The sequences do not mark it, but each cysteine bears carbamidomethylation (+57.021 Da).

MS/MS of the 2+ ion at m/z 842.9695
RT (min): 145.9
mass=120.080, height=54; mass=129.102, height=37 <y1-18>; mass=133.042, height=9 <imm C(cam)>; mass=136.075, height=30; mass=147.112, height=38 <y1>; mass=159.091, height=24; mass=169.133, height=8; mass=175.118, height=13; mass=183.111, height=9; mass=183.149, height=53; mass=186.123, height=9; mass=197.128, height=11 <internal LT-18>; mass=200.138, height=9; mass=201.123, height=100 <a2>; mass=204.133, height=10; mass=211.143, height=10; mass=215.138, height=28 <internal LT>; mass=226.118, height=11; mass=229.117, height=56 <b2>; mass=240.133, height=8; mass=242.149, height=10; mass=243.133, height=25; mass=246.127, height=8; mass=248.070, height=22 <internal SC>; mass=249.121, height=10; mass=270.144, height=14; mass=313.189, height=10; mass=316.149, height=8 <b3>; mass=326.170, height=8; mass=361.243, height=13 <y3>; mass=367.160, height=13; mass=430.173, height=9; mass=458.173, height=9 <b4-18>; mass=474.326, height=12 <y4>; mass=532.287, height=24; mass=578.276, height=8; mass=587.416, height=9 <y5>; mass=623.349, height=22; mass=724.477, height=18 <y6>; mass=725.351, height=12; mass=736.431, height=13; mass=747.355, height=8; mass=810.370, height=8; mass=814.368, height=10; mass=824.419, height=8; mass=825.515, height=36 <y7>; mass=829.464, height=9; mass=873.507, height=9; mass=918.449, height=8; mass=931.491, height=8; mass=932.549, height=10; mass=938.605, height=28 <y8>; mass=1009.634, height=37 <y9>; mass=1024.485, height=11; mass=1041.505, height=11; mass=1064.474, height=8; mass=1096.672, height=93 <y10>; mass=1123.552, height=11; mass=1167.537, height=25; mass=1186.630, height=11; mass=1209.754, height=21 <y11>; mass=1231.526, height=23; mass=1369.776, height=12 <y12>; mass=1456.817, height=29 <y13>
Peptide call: DISCLSALTHLLTLK
P(correct): 99%
Chemical formula: C74H129N19O23S
Cleavages seen: 12 of 14
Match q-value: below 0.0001
Order not fixed by the main ion series: D1-I2, T13-L14

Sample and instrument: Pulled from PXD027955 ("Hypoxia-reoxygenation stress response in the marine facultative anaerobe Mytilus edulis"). The sample is from Mytilus edulis. Experimental condition: material: digestive gland mitochondria; extract: phosphoprotein enrichment; treatment: hypoxia-reoxygenation (10 min anoxia, 15 min reoxygenation). The proteins had been digested by trypsin. The experiment used Q Exactive as its mass spectrometer.